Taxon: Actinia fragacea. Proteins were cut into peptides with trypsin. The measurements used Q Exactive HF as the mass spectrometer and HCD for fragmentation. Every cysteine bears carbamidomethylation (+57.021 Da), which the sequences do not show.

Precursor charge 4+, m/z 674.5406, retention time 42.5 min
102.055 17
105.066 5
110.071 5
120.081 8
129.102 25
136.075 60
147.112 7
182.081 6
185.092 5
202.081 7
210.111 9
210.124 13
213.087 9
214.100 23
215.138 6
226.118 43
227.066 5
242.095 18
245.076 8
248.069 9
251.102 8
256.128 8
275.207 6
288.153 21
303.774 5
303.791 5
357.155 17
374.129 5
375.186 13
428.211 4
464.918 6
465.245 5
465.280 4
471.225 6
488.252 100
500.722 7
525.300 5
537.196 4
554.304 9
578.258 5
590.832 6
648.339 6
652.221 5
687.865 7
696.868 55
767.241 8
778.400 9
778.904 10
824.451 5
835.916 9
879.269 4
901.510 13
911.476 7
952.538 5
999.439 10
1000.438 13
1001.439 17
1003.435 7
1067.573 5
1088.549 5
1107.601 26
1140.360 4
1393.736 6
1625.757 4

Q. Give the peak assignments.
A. 102.055 -> imm E, 129.102 -> y1-H2O, 136.075 -> imm Y, 147.112 -> y1, 202.081 -> b2, 275.207 -> y2, 374.129 -> b4, 464.918 -> y12+++, 525.300 -> y4, 537.196 -> b5, 590.832 -> y10++, 648.339 -> y11++, 652.221 -> b6, 687.865 -> y12-H2O++, 696.868 -> y12++, 767.241 -> b7, 778.400 -> y13++, 778.904 -> y13++ isotope, 835.916 -> y14++, 879.269 -> b8-NH3, 952.538 -> y8, 1067.573 -> y9, 1140.360 -> b10

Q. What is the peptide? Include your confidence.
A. NSGDYDDEEDYPDLDGKLESYKK, 0.98

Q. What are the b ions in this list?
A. b2, b4, b5, b6, b7 and b10.